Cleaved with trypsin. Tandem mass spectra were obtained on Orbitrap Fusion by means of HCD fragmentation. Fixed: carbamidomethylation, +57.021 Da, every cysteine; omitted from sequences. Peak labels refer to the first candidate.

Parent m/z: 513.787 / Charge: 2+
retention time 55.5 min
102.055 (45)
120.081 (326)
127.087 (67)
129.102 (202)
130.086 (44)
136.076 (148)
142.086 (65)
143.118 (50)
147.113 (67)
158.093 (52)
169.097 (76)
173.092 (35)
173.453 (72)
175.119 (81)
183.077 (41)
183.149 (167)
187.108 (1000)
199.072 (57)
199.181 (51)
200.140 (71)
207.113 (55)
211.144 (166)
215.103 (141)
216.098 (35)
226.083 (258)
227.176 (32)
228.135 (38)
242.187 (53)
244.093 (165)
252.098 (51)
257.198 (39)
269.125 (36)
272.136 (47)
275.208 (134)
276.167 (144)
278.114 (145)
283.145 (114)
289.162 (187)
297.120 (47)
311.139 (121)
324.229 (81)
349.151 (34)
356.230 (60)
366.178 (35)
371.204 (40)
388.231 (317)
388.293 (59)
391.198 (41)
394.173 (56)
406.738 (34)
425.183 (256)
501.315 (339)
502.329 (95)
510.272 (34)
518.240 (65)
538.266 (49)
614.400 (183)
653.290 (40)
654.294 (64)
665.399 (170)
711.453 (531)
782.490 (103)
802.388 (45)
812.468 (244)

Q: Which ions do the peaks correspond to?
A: 147.11: y1, 275.21: y2, 388.29: y3, 665.40: y5, 812.47: y6, 406.74: y6++, 215.10: b2, 129.10: y1-H2O, 130.09: y1-NH3, 257.20: y2-H2O, 187.11: a2, 356.23: int(NIK), 391.20: int(YNI), 425.18: int(FYN), 538.27: int(FYNI), 120.08: imm F, 136.08: imm Y

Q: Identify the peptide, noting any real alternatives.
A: DVFYNIKK [99%]
Likely co-fragmented peptide: ENAPIIVGGR, 2+, precursor 513.29. Ions: 175.12: y1, 244.09: b2, 289.16: y3, 388.23: y4, 501.32: y5, 614.40: y6, 711.45: y7, 782.49: y8